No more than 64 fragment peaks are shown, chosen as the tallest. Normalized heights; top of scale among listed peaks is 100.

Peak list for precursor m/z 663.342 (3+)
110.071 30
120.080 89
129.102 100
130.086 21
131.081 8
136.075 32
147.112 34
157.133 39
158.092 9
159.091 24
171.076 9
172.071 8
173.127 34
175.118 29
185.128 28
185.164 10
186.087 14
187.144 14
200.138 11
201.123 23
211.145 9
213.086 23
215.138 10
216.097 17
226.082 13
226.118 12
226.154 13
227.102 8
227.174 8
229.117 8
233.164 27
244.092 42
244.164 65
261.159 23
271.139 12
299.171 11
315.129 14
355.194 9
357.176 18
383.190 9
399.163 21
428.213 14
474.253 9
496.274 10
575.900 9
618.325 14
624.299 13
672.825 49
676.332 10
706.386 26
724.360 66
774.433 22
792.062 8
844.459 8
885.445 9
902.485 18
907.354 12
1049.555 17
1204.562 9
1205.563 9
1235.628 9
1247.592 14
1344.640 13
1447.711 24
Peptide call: LANELPDWFQTAKTEPK (high, 99%)
Protein match: Tight junction protein 2 (TJP2, Q9UDY2)
Protein's organism: Homo sapiens
Measured neutral mass: 1987.004 Da
Order taken from the database: L1-A2, P6-D7, T11-K13, T14-E15
Peak labels:
mz,ion
129.102,y1-H2O
120.080,F immonium
724.360,y12++
244.164,y2
157.133,a2
147.112,y1
185.128,b2
159.091,W immonium
1447.711,y12
774.433,y7
399.163,internal-PDW
130.086,y1-NH3
902.485,y8
357.176,internal-NEL
1049.555,y9
315.129,internal-ANE
618.325,y10++
428.213,b4
226.154,y2-H2O
299.171,b3
355.194,y3-H2O
474.253,y4
1235.628,y10
229.117,y4-NH3++

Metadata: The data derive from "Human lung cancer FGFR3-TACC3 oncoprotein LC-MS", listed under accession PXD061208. Sample organism: Homo sapiens. Sample details: strain: A549; material: cell lysate immunoprecipitate; extract: anti-FLAG immunoprecipitation. The proteins underwent trypsin digestion. The measurements used Orbitrap Exploris 480 as the mass spectrometer and HCD for fragmentation.